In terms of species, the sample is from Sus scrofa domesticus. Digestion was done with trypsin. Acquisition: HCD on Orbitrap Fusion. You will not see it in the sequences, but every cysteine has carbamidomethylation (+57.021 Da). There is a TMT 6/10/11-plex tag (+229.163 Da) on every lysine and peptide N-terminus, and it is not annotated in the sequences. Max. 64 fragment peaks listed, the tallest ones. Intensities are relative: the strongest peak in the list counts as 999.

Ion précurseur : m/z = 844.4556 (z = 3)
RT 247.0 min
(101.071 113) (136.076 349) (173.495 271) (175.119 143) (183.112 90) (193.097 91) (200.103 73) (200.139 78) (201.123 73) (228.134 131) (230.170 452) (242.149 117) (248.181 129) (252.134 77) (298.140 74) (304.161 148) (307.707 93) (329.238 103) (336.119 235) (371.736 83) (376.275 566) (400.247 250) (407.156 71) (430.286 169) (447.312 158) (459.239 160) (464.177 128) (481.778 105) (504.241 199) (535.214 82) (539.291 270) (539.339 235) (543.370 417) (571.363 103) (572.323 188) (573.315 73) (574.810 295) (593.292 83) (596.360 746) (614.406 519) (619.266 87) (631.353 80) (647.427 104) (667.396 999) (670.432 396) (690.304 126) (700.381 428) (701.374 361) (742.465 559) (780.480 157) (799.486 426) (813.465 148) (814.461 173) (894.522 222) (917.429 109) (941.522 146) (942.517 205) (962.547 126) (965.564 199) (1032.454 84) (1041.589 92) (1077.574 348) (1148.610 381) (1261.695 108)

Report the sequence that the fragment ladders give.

Precursor at m/z 844.4556 and 3+, hence neutral mass 2530.345 Da.

Beginning at water plus a proton (19.018), read the y ions from the C-terminus:
y1 376.275: +357.257 = K(+229.16)
y2 539.339: +163.064 = Y
y3 596.360: +57.021 = G
y4 667.396: +71.036 = A
y5 780.480: +113.084 = L/I
y6 894.522: +114.042 = N
y7 965.564: +71.042 = A
From the end of the y ladder to the whole peptide (MH+): 1565.79 = a stretch that the mass alone does not identify

b series, read from the N-terminus, starting from a proton (1.007):
b1 329.238: +328.231 = V with the terminal +229.16
b2 430.286: +101.048 = T
b3 543.370: +113.084 = L/I
b4 614.406: +71.036 = A
b5 742.465: +128.059 = Q
b6 799.486: +57.021 = G
b7 962.547: +163.061 = Y
b8 1077.574: +115.027 = D
b9 1148.610: +71.036 = A
b10 1261.695: +113.085 = L/I

Given the precursor mass, the b ion at 1261.695 and the y ion at 965.564 break bonds that are 305.10 apart: a stretch that the mass alone does not identify

Sequence with mass gaps: VTLAQGYDAL[305.10 Da]ANLAGYK. L = Leu or Ile.

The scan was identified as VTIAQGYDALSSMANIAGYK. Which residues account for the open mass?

305.10: SSM, 305.105 by calculation
Whole peptide: calculated 2530.351 Da, measured 2530.345.

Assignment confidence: secure
Annotated peaks: y4 667.396; y3 596.360; y1 376.275; b5 742.465; b4 614.406; intact tag 230.170; b6 799.486; b3 543.370; b9 1148.610; immonium Y 136.076; b8 1077.574; GYD internal 336.119; y2 539.339; y6 894.522; y7 965.564; b2 430.286; y5 780.480; NI internal 228.134; QGYD internal 464.177; b7 962.547; IAG internal 242.149; immonium Q 101.071; b10 1261.695; b1 329.238; LS-H2O internal 183.112; NI-CO internal 200.139; AQ internal 200.103; LS internal 201.123; GYDA internal 407.156
Another precursor seems to contribute: NDLQLQVQAEQDNLADAEER (3+), giving y1 175.119; y2 304.161; b2 459.239; y4 504.241; b3 572.323; y5 619.266; y6 690.304; b4 700.381; b5 813.465; y8 917.429; b6 941.522; y9 1032.454